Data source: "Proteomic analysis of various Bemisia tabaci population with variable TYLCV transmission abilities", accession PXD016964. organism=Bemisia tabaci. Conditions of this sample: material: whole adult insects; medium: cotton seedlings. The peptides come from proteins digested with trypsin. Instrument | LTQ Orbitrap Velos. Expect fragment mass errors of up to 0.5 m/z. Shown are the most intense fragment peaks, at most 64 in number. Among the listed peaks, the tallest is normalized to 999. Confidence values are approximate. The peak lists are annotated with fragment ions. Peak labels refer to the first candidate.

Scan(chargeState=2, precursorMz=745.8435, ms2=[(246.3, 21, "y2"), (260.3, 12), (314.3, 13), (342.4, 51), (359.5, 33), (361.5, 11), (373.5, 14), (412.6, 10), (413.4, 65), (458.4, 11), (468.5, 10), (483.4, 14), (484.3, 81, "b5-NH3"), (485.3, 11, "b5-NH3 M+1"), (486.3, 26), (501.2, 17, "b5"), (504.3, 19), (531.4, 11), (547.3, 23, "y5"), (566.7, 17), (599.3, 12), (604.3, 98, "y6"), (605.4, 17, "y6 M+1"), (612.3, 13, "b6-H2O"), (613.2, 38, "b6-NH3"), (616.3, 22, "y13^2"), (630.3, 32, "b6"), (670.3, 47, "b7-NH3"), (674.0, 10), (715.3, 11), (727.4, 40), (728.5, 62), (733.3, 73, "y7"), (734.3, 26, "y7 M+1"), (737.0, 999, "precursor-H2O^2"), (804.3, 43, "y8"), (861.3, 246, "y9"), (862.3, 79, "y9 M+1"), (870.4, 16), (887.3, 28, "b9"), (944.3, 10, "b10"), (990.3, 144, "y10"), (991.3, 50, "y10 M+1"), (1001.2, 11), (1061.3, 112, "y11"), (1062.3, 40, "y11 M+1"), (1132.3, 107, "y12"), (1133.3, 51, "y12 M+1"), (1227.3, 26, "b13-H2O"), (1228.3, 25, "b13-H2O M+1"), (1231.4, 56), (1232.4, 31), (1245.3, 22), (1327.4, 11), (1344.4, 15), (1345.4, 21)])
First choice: QMVAAEGAEGGEDVK
Confidence: 99%
Alternatives: none
Theoretical neutral mass: 1489.6719 Da | Precursor error: +0.4 ppm | Share of listed intensity explained: 80% | Cleavages seen: 10 of 14 | Protein: peptidylprolyl isomerase (BEMITA_LOCUS383, A0A5J6KA92) | Species: Bemisia tabaci | Measured neutral mass: 1489.672 Da